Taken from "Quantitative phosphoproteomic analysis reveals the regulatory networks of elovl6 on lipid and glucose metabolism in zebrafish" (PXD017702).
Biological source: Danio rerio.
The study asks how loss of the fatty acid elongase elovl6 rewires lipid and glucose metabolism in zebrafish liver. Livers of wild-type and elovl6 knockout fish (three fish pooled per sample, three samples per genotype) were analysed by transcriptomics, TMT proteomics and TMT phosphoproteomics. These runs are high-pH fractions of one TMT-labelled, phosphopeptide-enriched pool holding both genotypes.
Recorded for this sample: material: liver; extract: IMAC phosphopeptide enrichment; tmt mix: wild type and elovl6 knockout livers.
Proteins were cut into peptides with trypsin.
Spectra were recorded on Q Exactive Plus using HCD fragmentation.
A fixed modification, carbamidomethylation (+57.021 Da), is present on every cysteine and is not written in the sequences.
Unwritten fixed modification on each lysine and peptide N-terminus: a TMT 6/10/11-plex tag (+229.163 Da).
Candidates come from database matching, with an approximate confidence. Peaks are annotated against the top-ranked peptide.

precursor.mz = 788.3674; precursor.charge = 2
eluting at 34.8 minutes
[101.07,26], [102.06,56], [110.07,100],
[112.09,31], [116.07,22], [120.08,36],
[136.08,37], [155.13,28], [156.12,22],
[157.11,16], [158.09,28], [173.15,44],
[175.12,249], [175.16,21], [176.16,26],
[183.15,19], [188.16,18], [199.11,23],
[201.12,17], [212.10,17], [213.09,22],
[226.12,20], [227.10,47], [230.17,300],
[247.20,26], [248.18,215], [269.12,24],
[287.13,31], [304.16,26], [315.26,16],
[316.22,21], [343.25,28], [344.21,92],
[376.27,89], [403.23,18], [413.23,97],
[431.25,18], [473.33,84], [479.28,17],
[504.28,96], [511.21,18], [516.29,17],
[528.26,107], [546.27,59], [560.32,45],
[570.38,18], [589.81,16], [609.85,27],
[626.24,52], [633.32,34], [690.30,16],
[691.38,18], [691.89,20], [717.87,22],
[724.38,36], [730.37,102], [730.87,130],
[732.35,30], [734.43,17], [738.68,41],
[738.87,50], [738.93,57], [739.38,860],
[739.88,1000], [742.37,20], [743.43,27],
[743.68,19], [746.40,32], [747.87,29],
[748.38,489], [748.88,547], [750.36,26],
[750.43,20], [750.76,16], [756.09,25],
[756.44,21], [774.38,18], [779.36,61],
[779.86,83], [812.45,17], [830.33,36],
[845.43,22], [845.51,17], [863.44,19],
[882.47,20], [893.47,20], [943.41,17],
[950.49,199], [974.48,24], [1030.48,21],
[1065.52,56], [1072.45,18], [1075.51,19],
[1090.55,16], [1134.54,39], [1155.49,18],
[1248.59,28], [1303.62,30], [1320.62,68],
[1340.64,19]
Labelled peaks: 739.88 -> precursor-98^2+i | 739.38 -> precursor-98^2 | 230.17 -> tag ion | 175.12 -> y1 | 950.49 -> y8 | 528.26 -> b3-98 | 413.23 -> b2-98 | 504.28 -> y4 | 344.21 -> b1 | 779.86 -> precursor-17^2 | 779.36 -> precursor-18^2 | 1065.52 -> y9 | 102.06 -> imm E | 626.24 -> b3 | 1134.54 -> y10-98 | 120.08 -> imm F | 830.33 -> b5 | 633.32 -> y5 | 746.40 -> y6 | 287.13 -> y2-17 | 112.09 -> imm R-17 | 732.35 -> b5-98 | 1303.62 -> b10-98 | 158.09 -> y1-17 | 304.16 -> y2 | 974.48 -> b7-98 | 845.43 -> b6-98 | 316.22 -> a1 | 893.47 -> y7 | 1075.51 -> b8-98 | 511.21 -> b2 | 1155.49 -> b8-18 | 403.23 -> y3 | 1072.45 -> b7 | 943.41 -> b6 | 157.11 -> y1-18
Leading candidate: NS(+79.97)DGFIETVER
Probability: 0.99
Elemental formula: C61[13C]4H104N16[15N]O26P | Precursor mass error: +1.4 ppm | Explained intensity: 55% | Bond coverage: 10 of 10 | Source protein: Nicotinamide phosphoribosyltransferase (nampt2, F1RDZ8) | Position in protein: 424-434 | Protein's organism: Danio rerio | Residues whose order the peaks leave open: none